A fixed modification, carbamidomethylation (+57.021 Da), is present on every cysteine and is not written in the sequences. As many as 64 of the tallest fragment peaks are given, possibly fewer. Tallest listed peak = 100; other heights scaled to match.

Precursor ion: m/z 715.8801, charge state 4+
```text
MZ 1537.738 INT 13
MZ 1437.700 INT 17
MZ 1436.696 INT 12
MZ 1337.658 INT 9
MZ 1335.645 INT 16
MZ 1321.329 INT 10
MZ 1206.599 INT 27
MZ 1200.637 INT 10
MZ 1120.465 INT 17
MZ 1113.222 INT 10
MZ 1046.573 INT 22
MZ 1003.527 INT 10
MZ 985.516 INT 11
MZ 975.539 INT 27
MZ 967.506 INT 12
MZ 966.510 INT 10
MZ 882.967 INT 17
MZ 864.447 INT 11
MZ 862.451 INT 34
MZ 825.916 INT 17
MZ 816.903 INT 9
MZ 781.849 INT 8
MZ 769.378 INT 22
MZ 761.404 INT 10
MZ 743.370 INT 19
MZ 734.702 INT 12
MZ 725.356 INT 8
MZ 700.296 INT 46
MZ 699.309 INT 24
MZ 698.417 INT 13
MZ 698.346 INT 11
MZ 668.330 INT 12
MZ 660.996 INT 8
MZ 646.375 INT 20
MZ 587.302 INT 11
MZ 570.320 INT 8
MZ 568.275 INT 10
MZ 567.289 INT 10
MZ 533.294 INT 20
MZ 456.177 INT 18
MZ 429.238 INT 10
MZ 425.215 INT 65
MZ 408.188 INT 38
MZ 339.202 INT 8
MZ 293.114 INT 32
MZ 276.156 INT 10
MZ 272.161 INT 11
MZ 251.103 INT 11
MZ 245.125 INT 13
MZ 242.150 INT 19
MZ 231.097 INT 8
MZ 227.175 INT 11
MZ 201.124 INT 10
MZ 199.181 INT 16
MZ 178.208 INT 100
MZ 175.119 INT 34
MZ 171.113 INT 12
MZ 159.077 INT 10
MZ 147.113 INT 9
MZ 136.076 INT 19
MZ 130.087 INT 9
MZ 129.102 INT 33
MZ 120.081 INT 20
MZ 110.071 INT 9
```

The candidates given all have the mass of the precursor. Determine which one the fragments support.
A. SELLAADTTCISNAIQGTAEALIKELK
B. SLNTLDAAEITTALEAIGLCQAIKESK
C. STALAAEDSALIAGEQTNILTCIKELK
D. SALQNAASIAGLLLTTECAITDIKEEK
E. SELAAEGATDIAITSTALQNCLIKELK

D, SALQNAASIAGLLLTTECAITDIKEEK. The counts of b and y ions that match are 1 for A, 3 for B, 1 for C, 19 for D and 1 for E.

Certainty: 0.99
What each peak is:
ion	m/z
y1	147.11
y2	276.16
y4	533.29
y5	646.38
y6	761.40
y7	862.45
y8	975.54
y9	1046.57
y10	1206.60
y11	1335.65
y11++	668.33
y12	1436.70
y13	1537.74
y13++	769.38
y14++	825.92
y17++	967.51
b2	159.08
b3	272.16
b8	743.37
y1-H2O	129.10
y1-NH3	130.09
y14-H2O++	816.90
b6-H2O	567.29
b6-NH3	568.28
b8-H2O	725.36
b11-H2O	966.51
internal IAG	242.15
y12 isotope	1437.70